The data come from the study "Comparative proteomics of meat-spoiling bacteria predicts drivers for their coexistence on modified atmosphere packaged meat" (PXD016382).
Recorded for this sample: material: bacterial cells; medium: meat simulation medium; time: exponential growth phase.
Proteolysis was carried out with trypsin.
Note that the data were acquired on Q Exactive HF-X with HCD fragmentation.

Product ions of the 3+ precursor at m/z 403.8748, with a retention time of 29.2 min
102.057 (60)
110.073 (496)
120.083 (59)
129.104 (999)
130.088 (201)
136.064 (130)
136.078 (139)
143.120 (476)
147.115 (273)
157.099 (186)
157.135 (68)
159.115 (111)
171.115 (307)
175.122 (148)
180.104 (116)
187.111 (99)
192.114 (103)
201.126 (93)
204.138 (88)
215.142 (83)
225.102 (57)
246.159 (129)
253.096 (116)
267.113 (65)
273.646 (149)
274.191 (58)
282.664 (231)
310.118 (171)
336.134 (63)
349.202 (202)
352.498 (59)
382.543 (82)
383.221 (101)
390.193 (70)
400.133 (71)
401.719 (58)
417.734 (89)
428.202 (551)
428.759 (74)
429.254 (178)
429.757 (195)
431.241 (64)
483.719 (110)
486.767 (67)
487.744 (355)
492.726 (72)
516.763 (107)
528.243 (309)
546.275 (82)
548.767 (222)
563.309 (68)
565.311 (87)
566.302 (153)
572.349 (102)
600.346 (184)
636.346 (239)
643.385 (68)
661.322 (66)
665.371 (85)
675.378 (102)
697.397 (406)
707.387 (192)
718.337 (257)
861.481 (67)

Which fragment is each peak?
147.115 [y1 +K]; 600.346 [y5]; 697.397 [y6 +P]; 349.202 [y6²⁺]; 417.734 [y7²⁺ +H]; 548.767 [y9²⁺ +M(ox)D]; 129.104 [y1-H2O]; 130.088 [y1-NH3]; 546.275 [b5-CH4SO]; 382.543 [precursor-CH4SO³⁺]; 102.057 [E immonium]; 110.073 [H immonium]

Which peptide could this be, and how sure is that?
LM(ox)DHPPENLK, very high